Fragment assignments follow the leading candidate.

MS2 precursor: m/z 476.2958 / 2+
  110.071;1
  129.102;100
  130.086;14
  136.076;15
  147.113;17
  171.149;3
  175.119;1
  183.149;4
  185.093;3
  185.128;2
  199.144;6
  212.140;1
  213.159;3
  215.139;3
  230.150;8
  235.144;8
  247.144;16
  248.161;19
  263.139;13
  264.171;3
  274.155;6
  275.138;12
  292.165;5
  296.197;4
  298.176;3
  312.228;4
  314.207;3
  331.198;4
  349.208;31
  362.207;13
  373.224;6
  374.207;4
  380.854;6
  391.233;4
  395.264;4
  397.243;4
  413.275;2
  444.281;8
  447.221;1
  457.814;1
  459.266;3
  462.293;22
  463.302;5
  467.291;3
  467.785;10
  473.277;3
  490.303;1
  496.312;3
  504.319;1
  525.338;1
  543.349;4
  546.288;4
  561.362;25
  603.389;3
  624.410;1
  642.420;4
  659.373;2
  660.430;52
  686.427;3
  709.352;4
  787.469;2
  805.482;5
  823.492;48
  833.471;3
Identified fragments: 147.113 (y1), 248.161 (y2), 349.208 (y3), 462.293 (y4), 561.362 (y5), 660.430 (y6), 823.492 (y7), 292.165 (b2), 391.233 (b3), 490.303 (b4), 603.389 (b5), 805.482 (b7), 129.102 (y1-H2O), 130.086 (y1-NH3), 230.150 (y2-H2O), 331.198 (y3-H2O), 444.281 (y4-H2O), 543.349 (y5-H2O), 642.420 (y6-H2O), 274.155 (b2-H2O), 275.138 (b2-NH3), 373.224 (b3-H2O), 374.207 (b3-NH3), 473.277 (b4-NH3), 686.427 (b6-H2O), 787.469 (b7-H2O), 264.171 (a2), 467.291 (parent-H2O++), 467.785 (parent-NH3++), 171.149 (internal VV-CO), 199.144 (internal VV), 213.159 (internal VL), 215.139 (internal LT), 235.144 (internal YV-CO), 263.139 (internal YV), 296.197 (internal VLT-H2O), 312.228 (internal VVL), 314.207 (internal VLT), 362.207 (internal YVV), 413.275 (internal VVLT), 136.076 (immonium Y)
Shortlist:
1) KYVVLTTK, probability 99%
Elemental formula: C45H78N10O12; Calculated mass: 950.5801 Da; Precursor error: -3.2 ppm; Intensity explained: 87%; Cleavages seen: 7 of 7; Protein match: Tissue alpha-L-fucosidase (FUCA1, P04066)

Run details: Species of origin: Homo sapiens. Fragment ions were generated by HCD.